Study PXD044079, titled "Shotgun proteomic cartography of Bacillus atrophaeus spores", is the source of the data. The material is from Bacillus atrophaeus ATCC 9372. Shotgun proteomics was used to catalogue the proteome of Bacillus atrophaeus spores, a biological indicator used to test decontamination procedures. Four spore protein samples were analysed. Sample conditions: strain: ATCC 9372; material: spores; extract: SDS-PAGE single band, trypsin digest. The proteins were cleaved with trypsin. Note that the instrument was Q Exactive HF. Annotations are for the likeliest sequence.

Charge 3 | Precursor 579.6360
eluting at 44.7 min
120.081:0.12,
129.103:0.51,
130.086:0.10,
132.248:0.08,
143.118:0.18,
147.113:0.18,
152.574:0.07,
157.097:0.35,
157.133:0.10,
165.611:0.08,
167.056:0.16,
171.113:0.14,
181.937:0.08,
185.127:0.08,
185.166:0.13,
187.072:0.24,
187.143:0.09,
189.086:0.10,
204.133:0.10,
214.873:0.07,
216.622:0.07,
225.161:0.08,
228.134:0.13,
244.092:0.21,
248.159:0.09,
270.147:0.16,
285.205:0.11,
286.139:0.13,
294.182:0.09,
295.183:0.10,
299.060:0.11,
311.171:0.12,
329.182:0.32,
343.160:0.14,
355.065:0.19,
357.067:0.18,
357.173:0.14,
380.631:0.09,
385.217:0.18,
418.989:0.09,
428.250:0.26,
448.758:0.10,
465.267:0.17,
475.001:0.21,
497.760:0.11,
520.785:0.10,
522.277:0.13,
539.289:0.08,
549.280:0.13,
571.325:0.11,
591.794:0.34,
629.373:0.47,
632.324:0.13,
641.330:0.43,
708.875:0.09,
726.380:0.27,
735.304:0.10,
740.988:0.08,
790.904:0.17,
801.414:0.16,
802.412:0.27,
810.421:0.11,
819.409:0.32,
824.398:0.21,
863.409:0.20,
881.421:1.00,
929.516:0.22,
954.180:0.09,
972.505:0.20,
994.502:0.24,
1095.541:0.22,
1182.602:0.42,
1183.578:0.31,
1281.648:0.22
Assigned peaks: a2+ at 129.103, y1-NH3+ at 130.086, GI-CO internal at 143.118, y1+ at 147.113, b2+ at 157.097, GI internal at 171.113, GE internal at 187.072, ST internal at 189.086, GEG internal at 244.092, y2+ at 248.159, b3+ at 286.139, b4+ at 343.160, GEGI internal at 357.173, y3+ at 385.217, y9++ at 497.760, y4+ at 522.277, y11++ at 591.794, y5-H2O+ at 632.324, y12++ at 641.330, y14++ at 726.380, y15++ at 790.904, y16-H2O++ at 810.421, y16++ at 819.409, y7+ at 824.398, y8-H2O+ at 863.409, y8+ at 881.421, y9+ at 994.502, y10+ at 1095.541, y12+ at 1281.648
Putative peptide: VGEGIVSTIGSSQHHTK
Chance of being right: 0.99
Mods: none; Elemental formula: C73H121N23O26; Calculated mass: 1735.8853 Da; Backbone bonds with an ion: 14 of 16; Protein match: Flotillin-like protein FloA (floA, A0ABM5LZ58); Taxon: Bacillus atrophaeus; Neutral mass: 1735.886 Da